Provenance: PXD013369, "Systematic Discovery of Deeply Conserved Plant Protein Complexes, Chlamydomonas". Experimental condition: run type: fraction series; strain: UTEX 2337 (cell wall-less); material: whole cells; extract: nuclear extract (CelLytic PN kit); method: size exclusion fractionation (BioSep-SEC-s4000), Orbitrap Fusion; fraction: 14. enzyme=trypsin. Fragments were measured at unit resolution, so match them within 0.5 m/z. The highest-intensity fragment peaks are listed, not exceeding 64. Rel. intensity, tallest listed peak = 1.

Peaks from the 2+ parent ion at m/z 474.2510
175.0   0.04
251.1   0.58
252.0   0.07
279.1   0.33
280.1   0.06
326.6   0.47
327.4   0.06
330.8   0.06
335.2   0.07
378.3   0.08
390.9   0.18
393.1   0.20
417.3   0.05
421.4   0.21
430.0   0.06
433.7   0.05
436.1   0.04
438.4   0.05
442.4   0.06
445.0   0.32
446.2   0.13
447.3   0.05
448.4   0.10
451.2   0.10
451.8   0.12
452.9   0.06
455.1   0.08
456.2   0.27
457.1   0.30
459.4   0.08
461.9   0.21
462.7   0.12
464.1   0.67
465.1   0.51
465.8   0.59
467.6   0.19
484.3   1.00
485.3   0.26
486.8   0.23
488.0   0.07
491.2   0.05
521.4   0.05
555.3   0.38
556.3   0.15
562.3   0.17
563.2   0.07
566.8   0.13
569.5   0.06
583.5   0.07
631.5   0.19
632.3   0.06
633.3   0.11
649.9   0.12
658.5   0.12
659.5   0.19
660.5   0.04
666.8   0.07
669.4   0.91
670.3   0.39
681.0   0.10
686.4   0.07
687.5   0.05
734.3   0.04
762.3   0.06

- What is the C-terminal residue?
  Residue: arginine (R).

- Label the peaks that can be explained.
  175.0 (y(1) +R), 484.3 (y(4) +PVL), 555.3 (y(5) +A), 669.4 (y(6) +N), 335.2 (y(6) 2+), 279.1 (b(2) +DY), 393.1 (b(3) +N), 464.1 (b(4) +A), 251.1 (a(2)), 436.1 (a(4)), 485.3 (y(4) 13C), 556.3 (y(5) 13C), 670.3 (y(6) 13C)

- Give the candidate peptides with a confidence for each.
  DYNAPVLR
ID confidence: 0.98
Next best: none close

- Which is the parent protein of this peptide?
  Large ribosomal subunit protein bL25 beta domain-containing protein (CHLRE_02g081450v5, A0A2K3E0K7), residues 351 to 358.

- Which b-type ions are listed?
  b2, b3 and b4.